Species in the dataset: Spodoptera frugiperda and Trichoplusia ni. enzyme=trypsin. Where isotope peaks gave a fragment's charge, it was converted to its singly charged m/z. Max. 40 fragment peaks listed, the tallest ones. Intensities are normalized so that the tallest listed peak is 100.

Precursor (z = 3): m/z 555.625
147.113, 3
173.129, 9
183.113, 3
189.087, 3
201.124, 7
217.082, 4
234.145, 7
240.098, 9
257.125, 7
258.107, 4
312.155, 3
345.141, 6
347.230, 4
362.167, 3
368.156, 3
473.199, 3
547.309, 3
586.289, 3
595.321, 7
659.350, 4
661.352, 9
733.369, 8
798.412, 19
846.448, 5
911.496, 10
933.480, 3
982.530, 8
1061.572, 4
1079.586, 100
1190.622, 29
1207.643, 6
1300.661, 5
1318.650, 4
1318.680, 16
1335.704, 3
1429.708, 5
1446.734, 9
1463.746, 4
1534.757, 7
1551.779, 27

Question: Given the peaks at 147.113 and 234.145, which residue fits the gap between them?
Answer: They sit 87.032 apart, and that matches serine (S) (residue mass 87.032).

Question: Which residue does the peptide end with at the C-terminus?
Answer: K, lysine.

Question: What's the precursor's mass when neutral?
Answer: The neutral mass is 1663.853 Da, from (m/z − 1.00728) × 3.

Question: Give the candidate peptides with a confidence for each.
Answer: LSEQQPALHNAELSK
Probability: 99%

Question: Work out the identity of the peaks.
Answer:
147.11: y(1)
173.13: a(2)
183.11: b(2)-18
189.09: int SE-28
201.12: b(2)
217.08: int SE
234.15: y(2)
240.10: int EQ-18
257.13: int QQ
258.11: int EQ
312.16: b(3)-18
345.14: int SEQ
347.23: y(3)
473.20: int SEQQ
547.31: y(5)
586.29: b(5)
595.32: y(11)-18^2
659.35: y(12)-18^2
661.35: y(6)
798.41: y(7)
911.50: y(8)
982.53: y(9)
1061.57: y(10)-18
1079.59: y(10)
1190.62: y(11)-17
1207.64: y(11)
1318.65: b(12)
1318.68: y(12)-17
1335.70: y(12)
1446.73: y(13)-18
1534.76: y(14)-17
1551.78: y(14)

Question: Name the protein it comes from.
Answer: Sex-determining region Y protein (LOC113501360, A0A7E5WC57, Trichoplusia ni), residues 66 to 80.

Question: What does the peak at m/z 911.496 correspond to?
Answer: At m/z 911.496 the ion is y(8), which denotes the last 8 residues (LHNAELSK), charge 1+.

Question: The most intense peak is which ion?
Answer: The m/z 1079.586 peak is y(10), meaning the last 10 residues (PALHNAELSK), charge 1+.

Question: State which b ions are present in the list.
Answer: b2, b5 and b12.